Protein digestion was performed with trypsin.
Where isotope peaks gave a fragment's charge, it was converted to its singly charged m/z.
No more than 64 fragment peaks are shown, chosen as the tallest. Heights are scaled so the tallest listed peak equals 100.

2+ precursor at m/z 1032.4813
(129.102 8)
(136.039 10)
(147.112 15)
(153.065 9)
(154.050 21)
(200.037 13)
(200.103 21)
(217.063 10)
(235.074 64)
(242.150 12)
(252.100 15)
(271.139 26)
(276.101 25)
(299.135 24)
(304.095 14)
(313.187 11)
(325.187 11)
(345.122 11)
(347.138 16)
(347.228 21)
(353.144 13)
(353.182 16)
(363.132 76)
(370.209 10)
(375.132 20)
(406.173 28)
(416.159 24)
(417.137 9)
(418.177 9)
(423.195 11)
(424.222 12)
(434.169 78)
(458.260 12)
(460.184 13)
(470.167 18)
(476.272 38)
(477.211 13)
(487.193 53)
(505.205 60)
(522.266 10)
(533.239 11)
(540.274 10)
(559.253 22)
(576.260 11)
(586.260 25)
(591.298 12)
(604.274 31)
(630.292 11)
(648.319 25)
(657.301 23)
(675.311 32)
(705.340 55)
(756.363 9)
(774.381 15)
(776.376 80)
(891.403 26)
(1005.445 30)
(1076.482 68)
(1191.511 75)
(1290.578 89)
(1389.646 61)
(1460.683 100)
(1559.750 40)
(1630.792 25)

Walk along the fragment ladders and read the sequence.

Precursor m/z 1032.4813 at 2+ works out to 2062.948 Da neutral mass.

y ladder (C-terminus first), start = water + proton (19.018):
y1 147.112: +128.094 = K
y3 347.228: +200.116 = a gap that could be L/I + S, or T + V
y4 476.272: +129.044 = E
y5 591.298: +115.026 = D
y6 648.319: +57.021 = G
y7 705.340: +57.021 = G
y8 776.376: +71.036 = A
y9 891.403: +115.027 = D
y10 1005.445: +114.042 = N
y11 1076.482: +71.037 = A
y12 1191.511: +115.029 = D
y13 1290.578: +99.067 = V
y14 1389.646: +99.068 = V
y15 1460.683: +71.037 = A
y16 1559.750: +99.067 = V
y17 1630.792: +71.042 = A
The whole peptide (MH+) lies 433.16 above the last y ion, matching residues not identified by this step

b series, N-terminal residue first, counted from a proton (1.007):
b2 235.074: +234.067 = a gap that could be M(+15.99) + S
b3 363.132: +128.058 = Q
b4 434.169: +71.037 = A
b5 505.205: +71.036 = A
b6 604.274: +99.069 = V
b7 675.311: +71.037 = A
b8 774.381: +99.070 = V

These singly charged ions give only part of the sequence: [234.067]QAAVAVVDANDAGGDE[200.116]K.

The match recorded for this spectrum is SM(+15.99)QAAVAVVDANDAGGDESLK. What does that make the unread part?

SM(+15.99) weighs 234.067, for the gap of 234.067.
SL weighs 200.116, for the gap of 200.116.
Its calculated mass is 2062.948 Da, and the precursor gives 2062.948.

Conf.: almost certain, 99%
Annotated peaks: 129.10 y1-H2O, 147.11 y1, 200.10 int. QA, 217.06 b2-H2O, 235.07 b2, 242.15 int. AAV, 271.14 int. QAA, 276.10 int. M(+15.99)Q, 299.14 b3-CH4SO, 313.19 int. AAVA, 345.12 b3-H2O, 347.14 int. M(+15.99)QA, 347.23 y3, 363.13 b3, 370.21 int. QAAV, 406.17 a4, 416.16 b4-H2O, 418.18 int. M(+15.99)QAA, 434.17 b4, 458.26 y4-H2O, 476.27 y4, 477.21 a5, 487.19 b5-H2O, 505.21 b5, 540.27 b6-CH4SO, 586.26 b6-H2O, 591.30 y5, 604.27 b6, 648.32 y6, 657.30 b7-H2O, 675.31 b7, 705.34 y7, 756.36 b8-H2O, 774.38 b8, 776.38 y8, 891.40 y9, 1005.45 y10, 1076.48 y11, 1191.51 y12, 1290.58 y13, 1389.65 y14, 1460.68 y15, 1559.75 y16, 1630.79 y17